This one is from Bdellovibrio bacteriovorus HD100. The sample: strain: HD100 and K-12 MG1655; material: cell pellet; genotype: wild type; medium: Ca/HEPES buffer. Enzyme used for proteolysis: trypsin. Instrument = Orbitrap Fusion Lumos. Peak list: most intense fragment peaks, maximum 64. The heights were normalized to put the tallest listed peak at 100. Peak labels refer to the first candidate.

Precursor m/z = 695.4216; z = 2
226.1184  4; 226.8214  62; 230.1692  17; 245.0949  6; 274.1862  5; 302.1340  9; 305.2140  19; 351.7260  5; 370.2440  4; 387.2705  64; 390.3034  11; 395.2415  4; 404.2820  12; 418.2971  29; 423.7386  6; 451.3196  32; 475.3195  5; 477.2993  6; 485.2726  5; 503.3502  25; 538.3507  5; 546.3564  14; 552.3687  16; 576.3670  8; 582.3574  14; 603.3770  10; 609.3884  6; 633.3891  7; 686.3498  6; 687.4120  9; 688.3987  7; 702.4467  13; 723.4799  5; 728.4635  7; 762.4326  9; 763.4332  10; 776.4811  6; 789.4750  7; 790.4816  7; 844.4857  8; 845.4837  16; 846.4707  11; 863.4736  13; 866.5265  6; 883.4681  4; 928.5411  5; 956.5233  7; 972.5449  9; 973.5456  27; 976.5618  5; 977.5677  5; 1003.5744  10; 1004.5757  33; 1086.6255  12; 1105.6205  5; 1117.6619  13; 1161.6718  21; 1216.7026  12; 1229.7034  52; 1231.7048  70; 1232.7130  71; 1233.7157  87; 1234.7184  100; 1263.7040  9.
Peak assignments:
274.1862  y(2)
387.2705  y(3)
688.3987  y(6)
844.4857  y(8)
972.5449  y(9)
418.2971  b(1)
546.3564  b(2)
603.3770  b(3)
702.4467  b(4)
789.4750  b(5)
1003.5744  b(7)
370.2440  y(3)-NH3
485.2726  y(4)-NH3
390.3034  a(1)
305.2140  whole tag
Candidate sequences: {"[TMTpro]-LQGVSVDLVR": "99%"}
Mass error: -1.8 ppm
Share of listed intensity explained: 19%
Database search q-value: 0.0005
Species: Bdellovibrio bacteriovorus
Observed mass: 1388.829 Da